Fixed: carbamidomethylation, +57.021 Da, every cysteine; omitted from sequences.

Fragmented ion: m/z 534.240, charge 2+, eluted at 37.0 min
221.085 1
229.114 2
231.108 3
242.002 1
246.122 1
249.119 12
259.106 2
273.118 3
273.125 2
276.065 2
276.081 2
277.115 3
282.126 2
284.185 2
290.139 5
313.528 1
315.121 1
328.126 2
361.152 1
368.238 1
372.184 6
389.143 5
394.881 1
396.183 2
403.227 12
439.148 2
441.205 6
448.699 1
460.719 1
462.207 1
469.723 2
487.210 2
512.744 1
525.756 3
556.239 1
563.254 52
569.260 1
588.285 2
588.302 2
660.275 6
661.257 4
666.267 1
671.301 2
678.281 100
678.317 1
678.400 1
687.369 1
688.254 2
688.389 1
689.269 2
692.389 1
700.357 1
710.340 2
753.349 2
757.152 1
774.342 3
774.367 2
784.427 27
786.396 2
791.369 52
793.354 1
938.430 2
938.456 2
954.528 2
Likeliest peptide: EFLDCIDR (0.99)
Modifications: only the fixed ones | Theoretical neutral mass: 1066.4753 Da | Intensity explained: 74% | Cleavages seen: 6 of 7 | Observed mass: 1066.465 Da | Residues the ladder does not order: D7-R8
Marked peaks: 229.114 (internal-LD); 249.119 (a(2)+); 259.106 (b(2)-H2O+); 273.118 (y(2)-NH3+); 273.125 (y(4)-H2O++); 276.065 (internal-DC); 277.115 (b(2)+); 290.139 (y(2)+); 372.184 (b(3)-H2O+); 389.143 (internal-LDC); 396.183 (y(6)++); 403.227 (y(3)+); 460.719 (y(7)-H2O++); 469.723 (y(7)++); 487.210 (b(4)-H2O+); 563.254 (y(4)+); 660.275 (y(5)-H2O+); 661.257 (y(5)-NH3+); 678.281 (y(5)+); 774.342 (y(6)-NH3+); 791.369 (y(6)+); 938.430 (y(7)+)

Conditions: enzyme=trypsin.